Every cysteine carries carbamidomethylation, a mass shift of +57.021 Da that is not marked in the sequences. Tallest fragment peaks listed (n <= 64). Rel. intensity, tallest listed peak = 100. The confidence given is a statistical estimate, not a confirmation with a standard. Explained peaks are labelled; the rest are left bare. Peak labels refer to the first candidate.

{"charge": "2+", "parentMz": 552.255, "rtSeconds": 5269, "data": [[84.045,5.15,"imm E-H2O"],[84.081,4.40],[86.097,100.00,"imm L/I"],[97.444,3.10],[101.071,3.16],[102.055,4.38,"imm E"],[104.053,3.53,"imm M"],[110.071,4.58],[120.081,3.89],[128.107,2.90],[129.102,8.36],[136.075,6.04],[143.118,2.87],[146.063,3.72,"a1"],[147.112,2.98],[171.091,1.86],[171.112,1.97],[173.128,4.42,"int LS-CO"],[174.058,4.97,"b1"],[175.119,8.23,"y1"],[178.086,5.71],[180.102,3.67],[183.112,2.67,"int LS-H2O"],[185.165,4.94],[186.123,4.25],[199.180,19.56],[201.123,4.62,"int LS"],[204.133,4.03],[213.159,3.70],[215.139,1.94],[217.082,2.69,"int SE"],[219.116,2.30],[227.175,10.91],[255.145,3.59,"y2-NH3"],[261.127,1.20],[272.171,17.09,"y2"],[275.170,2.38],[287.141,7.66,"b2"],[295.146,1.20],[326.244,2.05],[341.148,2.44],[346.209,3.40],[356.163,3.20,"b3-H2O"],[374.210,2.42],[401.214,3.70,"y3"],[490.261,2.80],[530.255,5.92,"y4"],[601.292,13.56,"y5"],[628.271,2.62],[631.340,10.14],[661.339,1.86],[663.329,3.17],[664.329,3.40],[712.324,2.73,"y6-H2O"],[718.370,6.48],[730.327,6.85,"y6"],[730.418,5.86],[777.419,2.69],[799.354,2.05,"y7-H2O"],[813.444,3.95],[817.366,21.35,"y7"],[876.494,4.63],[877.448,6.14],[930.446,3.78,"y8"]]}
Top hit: [Acetyl]-MLSEAEEPR (99%)
Calculated mass: 1102.4965 Da; Share of listed intensity explained: 57%; Cleavages seen: 8 of 8; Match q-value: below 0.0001; Protein: Tumor necrosis factor alpha-induced protein 8 (Tnfaip8, Q921Z5); Taxon: Mus musculus; Precursor neutral mass: 1102.495 Da

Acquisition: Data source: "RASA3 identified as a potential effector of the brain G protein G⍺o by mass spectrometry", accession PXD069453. Organism: Mus musculus. Peptides were generated by digestion with trypsin. Spectra from Q Exactive Plus, fragmentation method HCD.